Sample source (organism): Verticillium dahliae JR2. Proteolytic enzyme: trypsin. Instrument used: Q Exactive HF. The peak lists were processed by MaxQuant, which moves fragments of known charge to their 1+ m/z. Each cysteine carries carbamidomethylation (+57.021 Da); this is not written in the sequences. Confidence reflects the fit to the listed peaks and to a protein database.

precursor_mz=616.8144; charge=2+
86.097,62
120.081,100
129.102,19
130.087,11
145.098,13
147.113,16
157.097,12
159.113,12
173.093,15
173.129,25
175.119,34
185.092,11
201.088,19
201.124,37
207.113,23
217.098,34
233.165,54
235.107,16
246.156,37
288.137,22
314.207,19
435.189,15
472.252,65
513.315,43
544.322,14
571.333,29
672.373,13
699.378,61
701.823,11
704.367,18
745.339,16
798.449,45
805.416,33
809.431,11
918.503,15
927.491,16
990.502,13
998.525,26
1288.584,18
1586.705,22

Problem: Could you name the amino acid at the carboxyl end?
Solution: It is arginine (R).

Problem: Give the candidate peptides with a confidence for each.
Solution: FSAEVQVPEAR
How sure: 99%

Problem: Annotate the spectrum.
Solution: 120.081 is imm F | 173.093 is internal-AE-CO | 175.119 is y1 | 201.088 is internal-AE | 207.113 is a2 | 217.098 is b2-H2O | 235.107 is b2 | 246.156 is y2 | 288.137 is b3-H2O | 435.189 is b4 | 472.252 is y4 | 699.378 is y6 | 798.449 is y7 | 927.491 is y8 | 998.525 is y9